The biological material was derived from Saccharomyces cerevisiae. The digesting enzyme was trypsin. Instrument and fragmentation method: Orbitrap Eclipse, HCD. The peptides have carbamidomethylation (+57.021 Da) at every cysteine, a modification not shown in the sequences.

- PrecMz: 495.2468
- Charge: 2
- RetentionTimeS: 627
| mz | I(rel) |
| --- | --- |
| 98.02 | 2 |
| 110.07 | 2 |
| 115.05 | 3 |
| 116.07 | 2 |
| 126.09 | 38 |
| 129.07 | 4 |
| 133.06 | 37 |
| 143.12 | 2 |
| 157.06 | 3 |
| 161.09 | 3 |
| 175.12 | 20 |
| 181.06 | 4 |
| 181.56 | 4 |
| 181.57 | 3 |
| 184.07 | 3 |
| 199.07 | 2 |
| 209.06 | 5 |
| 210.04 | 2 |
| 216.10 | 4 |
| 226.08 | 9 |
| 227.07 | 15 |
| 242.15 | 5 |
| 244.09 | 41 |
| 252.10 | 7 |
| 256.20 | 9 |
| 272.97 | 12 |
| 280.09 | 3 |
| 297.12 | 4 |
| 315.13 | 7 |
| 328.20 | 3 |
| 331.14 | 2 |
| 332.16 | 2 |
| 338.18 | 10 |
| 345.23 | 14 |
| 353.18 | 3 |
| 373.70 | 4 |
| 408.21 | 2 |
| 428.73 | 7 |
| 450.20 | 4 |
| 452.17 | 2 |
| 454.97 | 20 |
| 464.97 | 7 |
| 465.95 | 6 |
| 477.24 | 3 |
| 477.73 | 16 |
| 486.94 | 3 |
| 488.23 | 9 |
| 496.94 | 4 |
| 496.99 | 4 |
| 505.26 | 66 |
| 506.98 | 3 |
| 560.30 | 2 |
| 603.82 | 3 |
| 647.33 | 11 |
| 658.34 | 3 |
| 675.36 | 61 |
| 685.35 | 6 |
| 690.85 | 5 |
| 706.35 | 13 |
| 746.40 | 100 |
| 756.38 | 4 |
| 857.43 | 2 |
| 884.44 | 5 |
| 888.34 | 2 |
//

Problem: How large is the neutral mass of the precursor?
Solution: In daltons, 988.479, from (m/z − 1.00728) × 2.

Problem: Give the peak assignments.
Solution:
175.12	y1 +R
345.23	y2 +K(ac)
505.26	y3 +C
675.36	y4 +K(ac)
338.18	y4++
746.40	y5 +A
373.70	y5++
244.09	b2 +DQ
315.13	b3 +A
328.20	y2-NH3
488.23	y3-NH3
658.34	y4-NH3
857.43	y6-NH3
226.08	b2-H2O
227.07	b2-NH3
297.12	b3-H2O
216.10	a2
242.15	internal AK(ac)
331.14	internal K(ac)C
126.09	K(ac)-NH3 immonium
143.12	K(ac) immonium

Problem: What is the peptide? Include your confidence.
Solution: DQAK(ac)CK(ac)R
Posterior probability: 0.90

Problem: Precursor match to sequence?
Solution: The calculated value is m/z 495.2453, and the resulting error is +3.1 ppm.

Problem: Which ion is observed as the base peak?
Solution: Ion y5 is the peak at m/z 746.40: the last 5 residues (AKCKR), charge 1+.